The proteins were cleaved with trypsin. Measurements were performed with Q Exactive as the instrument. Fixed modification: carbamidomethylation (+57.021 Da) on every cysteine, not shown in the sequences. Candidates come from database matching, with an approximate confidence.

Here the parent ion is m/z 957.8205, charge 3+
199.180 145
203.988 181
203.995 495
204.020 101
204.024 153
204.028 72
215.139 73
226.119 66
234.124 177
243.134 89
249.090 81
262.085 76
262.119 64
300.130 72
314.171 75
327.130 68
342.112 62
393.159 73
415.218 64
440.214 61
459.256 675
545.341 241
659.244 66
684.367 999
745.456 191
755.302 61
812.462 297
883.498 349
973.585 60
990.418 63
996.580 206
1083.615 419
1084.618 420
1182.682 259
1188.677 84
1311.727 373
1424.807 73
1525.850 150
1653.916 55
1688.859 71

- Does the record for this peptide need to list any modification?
  Yes. Modification(s): oxidation on M5.

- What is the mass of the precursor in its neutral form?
  2870.440 Da, the result of (m/z minus 1.00728) times 3.

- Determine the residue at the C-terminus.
  K (lysine).

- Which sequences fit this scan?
  - ALETM(+15.99)NNAELDGATLEVSLAKPQPSQK | 99%

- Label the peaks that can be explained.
  215.139 internal TL, 226.119 internal PQ, 243.134 internal LE, 249.090 internal TM(+15.99), 262.085 internal M(+15.99)N, 300.130 internal NNA, 314.171 b3, 415.218 b4, 459.256 y4, 684.367 y6, 812.462 y7, 883.498 y8, 990.418 b9, 996.580 y9, 1083.615 y10, 1084.618 y10 13C, 1182.682 y11, 1311.727 y12, 1424.807 y13, 1525.850 y14, 1653.916 y16

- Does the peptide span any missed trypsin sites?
  No.

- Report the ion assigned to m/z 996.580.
  The ion at m/z 996.580 is y9, corresponding to the last 9 residues (LAKPQPSQK), charge 1+.

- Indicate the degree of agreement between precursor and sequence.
  Against the calculated m/z of 957.8183, the error is +2.3 ppm.